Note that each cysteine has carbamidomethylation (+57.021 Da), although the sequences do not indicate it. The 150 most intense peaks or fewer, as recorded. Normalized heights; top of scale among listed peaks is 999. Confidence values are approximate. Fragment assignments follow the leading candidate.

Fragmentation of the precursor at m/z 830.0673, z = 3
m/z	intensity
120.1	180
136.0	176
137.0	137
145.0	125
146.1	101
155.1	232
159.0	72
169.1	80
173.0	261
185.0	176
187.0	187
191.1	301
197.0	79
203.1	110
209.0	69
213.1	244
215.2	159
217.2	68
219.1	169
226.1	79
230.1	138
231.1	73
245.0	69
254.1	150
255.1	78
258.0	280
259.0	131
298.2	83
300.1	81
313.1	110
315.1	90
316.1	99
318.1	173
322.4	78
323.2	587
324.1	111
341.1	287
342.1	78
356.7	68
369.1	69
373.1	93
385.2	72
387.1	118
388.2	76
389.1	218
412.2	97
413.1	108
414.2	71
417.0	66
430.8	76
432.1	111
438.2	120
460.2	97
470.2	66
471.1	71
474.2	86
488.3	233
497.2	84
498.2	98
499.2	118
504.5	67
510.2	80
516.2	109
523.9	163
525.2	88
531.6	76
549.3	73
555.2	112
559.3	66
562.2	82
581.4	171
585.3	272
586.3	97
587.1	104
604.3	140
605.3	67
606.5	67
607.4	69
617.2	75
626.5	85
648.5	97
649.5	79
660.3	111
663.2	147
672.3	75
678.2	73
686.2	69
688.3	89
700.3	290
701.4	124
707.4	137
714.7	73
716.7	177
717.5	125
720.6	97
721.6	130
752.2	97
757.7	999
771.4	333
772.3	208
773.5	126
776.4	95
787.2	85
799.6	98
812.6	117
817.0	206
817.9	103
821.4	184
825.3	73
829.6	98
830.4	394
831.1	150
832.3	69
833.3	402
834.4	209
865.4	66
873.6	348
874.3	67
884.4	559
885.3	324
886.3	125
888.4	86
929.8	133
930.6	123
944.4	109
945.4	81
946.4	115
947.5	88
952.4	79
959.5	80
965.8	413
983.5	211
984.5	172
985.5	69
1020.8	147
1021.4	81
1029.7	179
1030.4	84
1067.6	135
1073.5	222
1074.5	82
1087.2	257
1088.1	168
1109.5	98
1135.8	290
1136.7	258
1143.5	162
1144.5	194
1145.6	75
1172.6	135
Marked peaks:
- 136.0: imm Y
- 155.1: y1
- 191.1: a2
- 219.1: b2
- 316.1: b3
- 318.1: y2
- 413.1: b4-18
- 432.1: y3
- 559.3: b5
- 604.3: y5
- 605.3: y5 13C
- 648.5: y12^2
- 757.7: y21^3
- 776.4: y7
- 817.0: y15^2
- 833.3: y8
- 834.4: y8 13C
- 873.6: y16^2
- 946.4: y9
- 947.5: y9 13C
- 965.8: y18^2
- 1029.7: y19^2
- 1087.2: y20^2
- 1109.5: y10
- 1135.8: y21^2
Peptide call: MSPDQALLSLHADYIGGDTANYK(+8) - very high, 99%
Explained intensity: 25%
From protein: 1,3-beta-glucan synthase component FKS1 (FKS1, P38631)
Position in protein: 200-222
Protein's organism: Saccharomyces cerevisiae

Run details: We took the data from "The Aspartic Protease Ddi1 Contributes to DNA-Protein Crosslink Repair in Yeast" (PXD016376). Material from Saccharomyces cerevisiae was analysed. Chromatin pellets in 8 M urea, reduced/alkylated, Benzonase plus LysC then trypsin digestion, C18 desalting; 50 cm C18 nano-LC (nLC1000) on Orbitrap Fusion, HCD/EThcD fragmentation, ion-trap MS/MS, SILAC quantification. The sample: material: chromatin fraction. The proteins had been digested by trypsin. The measurements used Orbitrap Fusion as the mass spectrometer and HCD for fragmentation. MS2 resolution: low (0.5 m/z tolerance).